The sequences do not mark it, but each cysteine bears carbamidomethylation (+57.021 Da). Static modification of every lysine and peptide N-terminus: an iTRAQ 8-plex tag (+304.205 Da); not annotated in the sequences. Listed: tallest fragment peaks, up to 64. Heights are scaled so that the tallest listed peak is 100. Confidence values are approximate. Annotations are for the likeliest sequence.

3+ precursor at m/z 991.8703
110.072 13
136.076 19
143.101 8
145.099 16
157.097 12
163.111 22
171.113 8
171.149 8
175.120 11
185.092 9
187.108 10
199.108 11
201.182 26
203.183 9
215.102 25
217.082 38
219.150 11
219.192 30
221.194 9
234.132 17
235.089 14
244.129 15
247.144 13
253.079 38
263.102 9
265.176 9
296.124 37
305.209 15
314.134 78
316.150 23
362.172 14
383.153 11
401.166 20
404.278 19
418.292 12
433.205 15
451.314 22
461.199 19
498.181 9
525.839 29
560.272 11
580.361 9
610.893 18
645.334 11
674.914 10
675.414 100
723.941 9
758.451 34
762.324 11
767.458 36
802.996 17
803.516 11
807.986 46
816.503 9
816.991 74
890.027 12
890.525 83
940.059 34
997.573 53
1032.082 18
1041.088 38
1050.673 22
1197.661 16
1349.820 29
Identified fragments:
235.09 y2
404.28 b1
1050.67 b4
525.84 b4^2+
610.89 b6^2+
1349.82 b7
675.41 b7^2+
723.94 b8^2+
767.46 b9^2+
816.99 b10^2+
890.53 b11^2+
940.06 b12^2+
997.57 b13^2+
1041.09 b14^2+
1197.66 b17^2+
217.08 y2-18
316.15 y3-18
758.45 b9-18^2+
807.99 b10-18^2+
1032.08 b14-18^2+
157.10 int PS-28
171.11 int GL
185.09 int PS
187.11 int SV
199.11 int PT
215.10 int VD
219.15 int VF-28
247.14 int VF
263.10 int DF
296.12 int EPS-18
314.13 int EPS
362.17 int FVD
401.17 int DSPT
461.20 int PTDF
560.27 int PTDFV
Candidates, best first: {"VKVDGLEPSVFVDSPTDFVVDT": "99%"}
Calculated monoisotopic mass: 2972.5844 Da
Mass error: +1.6 ppm
Share of listed intensity explained: 71%
Organism: Penaeus vannamei
Order taken from the database: K2-D4, G5-L6, P15-D17, F18-V20, D21-T22

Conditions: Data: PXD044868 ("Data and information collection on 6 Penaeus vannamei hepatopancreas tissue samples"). Material from Penaeus vannamei was analysed. Hepatopancreas protein extraction, iTRAQ labelling of pooled subgroups (3 per group), LC-MS/MS on a Q Exactive HF. The sample: material: hepatopancreas; treatment: white spot syndrome virus infection; time: 12 h post infection. The proteins were cleaved with trypsin. MS instrument: Q Exactive HF.